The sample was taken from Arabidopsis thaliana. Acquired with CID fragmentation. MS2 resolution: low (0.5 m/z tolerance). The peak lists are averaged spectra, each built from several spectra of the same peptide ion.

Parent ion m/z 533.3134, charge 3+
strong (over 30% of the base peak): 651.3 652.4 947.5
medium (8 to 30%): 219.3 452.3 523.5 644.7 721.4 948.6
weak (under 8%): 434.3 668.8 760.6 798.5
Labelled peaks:
  651.3 y3
  721.4 b4
  947.5 b6
  434.3 y1-NH3
  652.4 y3 isotope
  948.6 b6 isotope
Assignment: (itraq8)-SEAELLAEK(itraq8) (prob. 0.90)
Modified residues: an iTRAQ 8-plex tag on the N-terminus and an iTRAQ 8-plex tag on K9
Chemical formula: C56[13C]14H120N16[15N]2O23
Source protein: Malate dehydrogenase [NADP], chloroplastic (At5g58330, Q8H1E2)
Protein positions: 408-416
Order taken from the database: S1-E4, A7-K9